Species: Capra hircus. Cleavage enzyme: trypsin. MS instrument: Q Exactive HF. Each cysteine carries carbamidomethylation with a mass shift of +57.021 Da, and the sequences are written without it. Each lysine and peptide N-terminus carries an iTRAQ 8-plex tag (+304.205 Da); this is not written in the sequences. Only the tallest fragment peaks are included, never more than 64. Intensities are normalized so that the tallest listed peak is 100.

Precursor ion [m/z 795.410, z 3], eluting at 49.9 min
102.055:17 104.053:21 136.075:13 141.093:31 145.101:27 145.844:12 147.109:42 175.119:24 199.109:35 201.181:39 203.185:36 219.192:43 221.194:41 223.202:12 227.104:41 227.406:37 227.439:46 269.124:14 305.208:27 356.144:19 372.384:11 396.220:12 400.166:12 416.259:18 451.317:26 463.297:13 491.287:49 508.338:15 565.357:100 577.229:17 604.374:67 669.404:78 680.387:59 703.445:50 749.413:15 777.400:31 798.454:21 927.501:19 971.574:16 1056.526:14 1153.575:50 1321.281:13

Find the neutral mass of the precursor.
2383.208 Da, the result of (m/z minus 1.00728) times 3.

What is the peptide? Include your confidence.
- WIVPGGGMEPEEEPGVAAVR | near certain, 99%

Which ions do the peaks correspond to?
y7 669.404; b2 604.374; y11 1153.575; b3 703.445; b1 491.287; y1 175.119; immonium M 104.053; y8 798.454; int. EPE 356.144; y9 927.501; y4 416.259; immonium E 102.055; b7 971.574; int. PGGG 269.124; y10 1056.526; a1 463.297; int. PGGGM 400.166; int. PGVAA 396.220